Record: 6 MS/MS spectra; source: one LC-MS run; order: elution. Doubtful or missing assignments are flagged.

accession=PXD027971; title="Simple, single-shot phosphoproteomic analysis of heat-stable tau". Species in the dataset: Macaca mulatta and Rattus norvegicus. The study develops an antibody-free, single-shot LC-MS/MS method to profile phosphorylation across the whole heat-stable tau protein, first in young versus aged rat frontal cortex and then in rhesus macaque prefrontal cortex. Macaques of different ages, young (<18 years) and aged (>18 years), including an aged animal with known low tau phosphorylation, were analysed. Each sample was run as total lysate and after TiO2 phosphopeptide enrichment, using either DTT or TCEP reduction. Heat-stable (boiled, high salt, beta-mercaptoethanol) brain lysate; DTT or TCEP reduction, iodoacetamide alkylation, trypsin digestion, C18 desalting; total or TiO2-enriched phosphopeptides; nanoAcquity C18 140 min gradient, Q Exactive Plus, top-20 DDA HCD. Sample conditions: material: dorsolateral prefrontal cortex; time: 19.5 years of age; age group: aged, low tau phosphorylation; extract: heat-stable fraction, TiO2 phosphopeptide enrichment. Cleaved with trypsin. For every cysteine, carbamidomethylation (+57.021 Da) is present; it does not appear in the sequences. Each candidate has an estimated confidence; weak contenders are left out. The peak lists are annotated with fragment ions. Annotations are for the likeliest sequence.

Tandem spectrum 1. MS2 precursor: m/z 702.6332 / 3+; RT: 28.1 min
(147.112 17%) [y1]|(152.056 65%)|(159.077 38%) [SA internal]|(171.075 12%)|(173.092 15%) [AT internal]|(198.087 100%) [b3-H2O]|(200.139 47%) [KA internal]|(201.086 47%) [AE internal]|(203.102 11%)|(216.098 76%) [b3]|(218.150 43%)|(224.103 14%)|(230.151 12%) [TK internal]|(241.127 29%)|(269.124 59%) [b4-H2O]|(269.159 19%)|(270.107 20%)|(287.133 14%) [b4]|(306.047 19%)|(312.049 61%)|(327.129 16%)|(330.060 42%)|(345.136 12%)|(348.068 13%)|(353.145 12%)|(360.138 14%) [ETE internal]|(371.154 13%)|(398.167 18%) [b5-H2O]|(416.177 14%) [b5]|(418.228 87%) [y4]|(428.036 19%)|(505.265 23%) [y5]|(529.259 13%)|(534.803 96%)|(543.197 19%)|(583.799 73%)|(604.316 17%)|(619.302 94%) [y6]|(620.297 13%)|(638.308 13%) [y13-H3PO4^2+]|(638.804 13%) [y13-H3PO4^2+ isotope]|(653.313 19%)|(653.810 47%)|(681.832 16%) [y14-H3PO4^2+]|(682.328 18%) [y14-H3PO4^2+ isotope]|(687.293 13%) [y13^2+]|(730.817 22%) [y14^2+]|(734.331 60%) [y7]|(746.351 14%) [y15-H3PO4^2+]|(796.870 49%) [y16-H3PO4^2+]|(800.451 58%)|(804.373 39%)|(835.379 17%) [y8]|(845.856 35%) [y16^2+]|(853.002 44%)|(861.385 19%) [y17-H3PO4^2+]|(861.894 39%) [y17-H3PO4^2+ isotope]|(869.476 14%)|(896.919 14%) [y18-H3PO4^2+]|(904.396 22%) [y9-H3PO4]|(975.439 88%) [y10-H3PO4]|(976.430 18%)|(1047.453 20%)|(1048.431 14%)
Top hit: AGSAETESATKAS[+79.9663]TDNSPSSK [90%]

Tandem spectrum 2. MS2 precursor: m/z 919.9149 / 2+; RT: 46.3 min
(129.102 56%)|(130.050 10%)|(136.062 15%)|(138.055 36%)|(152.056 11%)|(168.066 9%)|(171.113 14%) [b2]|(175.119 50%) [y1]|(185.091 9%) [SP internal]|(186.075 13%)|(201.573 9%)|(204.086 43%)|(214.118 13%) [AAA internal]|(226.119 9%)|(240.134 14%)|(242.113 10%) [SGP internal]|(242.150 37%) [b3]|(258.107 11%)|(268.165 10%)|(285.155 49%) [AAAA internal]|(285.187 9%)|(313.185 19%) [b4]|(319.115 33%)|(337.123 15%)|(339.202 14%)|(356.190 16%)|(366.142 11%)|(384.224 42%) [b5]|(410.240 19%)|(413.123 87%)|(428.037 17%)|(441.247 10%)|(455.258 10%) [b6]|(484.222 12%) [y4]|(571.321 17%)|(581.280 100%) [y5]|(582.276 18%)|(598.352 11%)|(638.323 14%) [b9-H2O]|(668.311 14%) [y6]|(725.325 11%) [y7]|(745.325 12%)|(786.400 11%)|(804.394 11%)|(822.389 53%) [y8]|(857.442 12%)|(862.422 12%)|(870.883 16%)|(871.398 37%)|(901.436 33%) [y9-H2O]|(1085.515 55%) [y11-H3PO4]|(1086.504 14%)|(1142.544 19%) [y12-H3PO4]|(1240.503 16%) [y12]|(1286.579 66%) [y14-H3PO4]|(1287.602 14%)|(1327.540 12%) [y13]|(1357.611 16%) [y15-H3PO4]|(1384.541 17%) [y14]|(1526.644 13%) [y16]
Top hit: VAAAAAGSGPS[+79.9663]PPGSPGHDR [90%]; else VAAAAAGSGPSPPGS[+79.9663]PGHDR [5%]
Same sequence; the site is what is uncertain.

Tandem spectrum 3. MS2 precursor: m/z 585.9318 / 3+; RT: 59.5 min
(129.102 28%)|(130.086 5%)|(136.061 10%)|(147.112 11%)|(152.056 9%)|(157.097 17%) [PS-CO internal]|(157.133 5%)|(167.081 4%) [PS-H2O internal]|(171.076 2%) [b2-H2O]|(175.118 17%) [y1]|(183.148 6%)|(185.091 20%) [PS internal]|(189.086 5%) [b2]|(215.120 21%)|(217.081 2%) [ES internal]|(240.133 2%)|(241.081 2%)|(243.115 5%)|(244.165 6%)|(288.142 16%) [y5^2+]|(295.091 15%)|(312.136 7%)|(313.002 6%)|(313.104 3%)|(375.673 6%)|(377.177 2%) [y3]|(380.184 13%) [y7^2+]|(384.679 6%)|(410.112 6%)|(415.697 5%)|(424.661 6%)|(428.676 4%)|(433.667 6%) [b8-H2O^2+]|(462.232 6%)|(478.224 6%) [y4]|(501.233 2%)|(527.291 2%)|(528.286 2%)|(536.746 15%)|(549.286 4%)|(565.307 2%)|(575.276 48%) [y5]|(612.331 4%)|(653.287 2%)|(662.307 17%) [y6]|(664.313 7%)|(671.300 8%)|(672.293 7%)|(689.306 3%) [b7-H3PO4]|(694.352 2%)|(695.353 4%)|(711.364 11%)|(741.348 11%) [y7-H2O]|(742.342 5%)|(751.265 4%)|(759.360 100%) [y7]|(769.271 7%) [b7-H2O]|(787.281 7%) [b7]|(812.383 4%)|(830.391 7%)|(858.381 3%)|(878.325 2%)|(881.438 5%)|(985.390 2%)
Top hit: TSSKESS[+79.9663]PIPSPTSDR [60%]; else TSSKES[+79.9663]SPIPSPTSDR [25%]; else TSS[+79.9663]KESSPIPSPTSDR [10%]
Same sequence; the site is what is uncertain.

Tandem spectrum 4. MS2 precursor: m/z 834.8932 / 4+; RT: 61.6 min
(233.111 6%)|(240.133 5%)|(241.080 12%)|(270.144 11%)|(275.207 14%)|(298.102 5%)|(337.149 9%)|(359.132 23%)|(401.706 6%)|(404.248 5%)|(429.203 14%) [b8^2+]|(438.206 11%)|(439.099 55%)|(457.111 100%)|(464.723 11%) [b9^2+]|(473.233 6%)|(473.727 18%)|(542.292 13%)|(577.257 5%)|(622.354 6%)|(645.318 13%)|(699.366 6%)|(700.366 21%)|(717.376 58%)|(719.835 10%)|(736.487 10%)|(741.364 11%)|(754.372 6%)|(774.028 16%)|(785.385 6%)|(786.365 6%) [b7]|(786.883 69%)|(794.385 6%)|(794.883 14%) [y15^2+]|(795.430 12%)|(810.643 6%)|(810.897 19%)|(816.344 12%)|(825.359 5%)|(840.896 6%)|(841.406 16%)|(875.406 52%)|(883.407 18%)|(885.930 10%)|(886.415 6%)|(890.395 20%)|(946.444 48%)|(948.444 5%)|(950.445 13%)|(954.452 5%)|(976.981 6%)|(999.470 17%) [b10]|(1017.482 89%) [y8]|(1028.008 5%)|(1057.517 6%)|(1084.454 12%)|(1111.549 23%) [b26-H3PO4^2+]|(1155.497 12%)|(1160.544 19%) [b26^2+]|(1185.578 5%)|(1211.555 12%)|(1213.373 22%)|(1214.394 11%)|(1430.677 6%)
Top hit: HLLPTS[+79.9663]GAAAT[+79.9663]AAAAAAAAAAVTAASTSYYGRDR [20%]; else HLLPT[+79.9663]SGAAAT[+79.9663]AAAAAAAAAAVTAASTSYYGRDR [20%]; else something else [60%]
Same sequence; the site is what is uncertain.

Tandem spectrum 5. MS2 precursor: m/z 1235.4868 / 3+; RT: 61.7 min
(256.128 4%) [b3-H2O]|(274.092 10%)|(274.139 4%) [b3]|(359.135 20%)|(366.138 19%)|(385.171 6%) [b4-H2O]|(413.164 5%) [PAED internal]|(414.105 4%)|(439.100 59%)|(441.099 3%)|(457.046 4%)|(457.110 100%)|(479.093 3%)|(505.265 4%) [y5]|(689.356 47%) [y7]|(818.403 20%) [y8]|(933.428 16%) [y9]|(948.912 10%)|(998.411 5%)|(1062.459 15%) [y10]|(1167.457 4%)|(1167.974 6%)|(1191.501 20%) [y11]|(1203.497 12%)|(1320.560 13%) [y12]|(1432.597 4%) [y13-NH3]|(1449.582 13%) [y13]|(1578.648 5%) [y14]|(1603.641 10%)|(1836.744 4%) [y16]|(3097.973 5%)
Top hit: SVSEPAEDKKEQES[+79.9663]DEEEEEEEEDEPSGATTR [50%]; else S[+79.9663]VSEPAEDKKEQESDEEEEEEEEDEPSGATTR [20%]; else SVS[+79.9663]EPAEDKKEQESDEEEEEEEEDEPSGATTR [15%]
Same sequence; the site is what is uncertain.

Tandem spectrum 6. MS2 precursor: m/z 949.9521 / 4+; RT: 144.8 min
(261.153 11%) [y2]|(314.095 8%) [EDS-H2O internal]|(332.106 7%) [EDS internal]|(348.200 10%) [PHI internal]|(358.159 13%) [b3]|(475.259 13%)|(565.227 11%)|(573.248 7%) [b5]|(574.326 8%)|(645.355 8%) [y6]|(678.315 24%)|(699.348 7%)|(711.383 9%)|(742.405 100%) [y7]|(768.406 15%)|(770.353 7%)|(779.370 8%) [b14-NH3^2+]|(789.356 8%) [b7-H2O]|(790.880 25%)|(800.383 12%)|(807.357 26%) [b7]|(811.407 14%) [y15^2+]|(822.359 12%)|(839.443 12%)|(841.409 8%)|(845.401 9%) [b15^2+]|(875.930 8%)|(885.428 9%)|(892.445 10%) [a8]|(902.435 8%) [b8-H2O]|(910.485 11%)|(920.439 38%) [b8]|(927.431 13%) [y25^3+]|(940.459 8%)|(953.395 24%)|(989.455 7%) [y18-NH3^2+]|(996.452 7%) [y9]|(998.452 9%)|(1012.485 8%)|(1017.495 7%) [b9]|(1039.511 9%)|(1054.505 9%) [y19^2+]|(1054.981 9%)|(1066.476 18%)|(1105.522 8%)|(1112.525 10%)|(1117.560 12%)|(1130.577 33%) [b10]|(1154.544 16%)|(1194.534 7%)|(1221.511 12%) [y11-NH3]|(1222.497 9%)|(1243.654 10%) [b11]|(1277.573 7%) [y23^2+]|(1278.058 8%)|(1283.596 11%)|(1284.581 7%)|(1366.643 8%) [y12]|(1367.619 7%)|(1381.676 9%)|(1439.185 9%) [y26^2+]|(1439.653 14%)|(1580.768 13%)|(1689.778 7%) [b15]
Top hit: IEDSQPHIPLIDDTDLEEDAALKQNSS[+79.9663]PPSSLNK [70%]; else IEDSQPHIPLIDDTDLEEDAALKQNS[+79.9663]SPPSSLNK [20%]
Same sequence; the site is what is uncertain.